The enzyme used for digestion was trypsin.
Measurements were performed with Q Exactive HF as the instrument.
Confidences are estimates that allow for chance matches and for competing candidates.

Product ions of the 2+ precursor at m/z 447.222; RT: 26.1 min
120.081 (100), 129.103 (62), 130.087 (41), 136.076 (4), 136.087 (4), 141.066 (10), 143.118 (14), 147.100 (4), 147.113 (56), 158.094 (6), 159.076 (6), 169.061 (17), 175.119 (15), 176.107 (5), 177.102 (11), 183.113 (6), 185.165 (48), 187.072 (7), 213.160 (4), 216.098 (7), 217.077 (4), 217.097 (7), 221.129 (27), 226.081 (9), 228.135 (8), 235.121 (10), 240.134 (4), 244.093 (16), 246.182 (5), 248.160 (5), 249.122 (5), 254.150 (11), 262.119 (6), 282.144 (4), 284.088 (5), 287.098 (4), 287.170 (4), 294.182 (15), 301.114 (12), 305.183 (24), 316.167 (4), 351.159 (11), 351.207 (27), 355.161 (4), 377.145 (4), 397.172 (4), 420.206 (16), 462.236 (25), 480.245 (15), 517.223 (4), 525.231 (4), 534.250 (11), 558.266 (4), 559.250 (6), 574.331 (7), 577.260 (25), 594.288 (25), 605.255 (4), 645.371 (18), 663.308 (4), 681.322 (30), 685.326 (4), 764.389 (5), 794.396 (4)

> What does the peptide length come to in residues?
Residues: 8.

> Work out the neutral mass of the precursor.
M = (m/z − 1.00728) × 2 = 892.429 Da.

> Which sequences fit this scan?
EGLNEGFK - 99%

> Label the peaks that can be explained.
120.081,F immonium
129.103,y1-H2O
130.087,y1-NH3
147.113,y1
159.076,a2
169.061,b2-H2O
187.072,b2
216.098,int NE-CO
226.081,int NE-H2O
228.135,int LN
244.093,int NE
282.144,b3-H2O
294.182,y2
301.114,int NEG
351.207,y3
397.172,b4-NH3
462.236,y4-H2O
480.245,y4
525.231,b5-H2O
577.260,y5-NH3
594.288,y5
764.389,y7
Likely co-fragmented peptide: VIFNDGTK (2+, m/z 447.24): b2 213.160, y2 248.160, y3 305.183, y4 420.206, y5 534.250, y6 681.322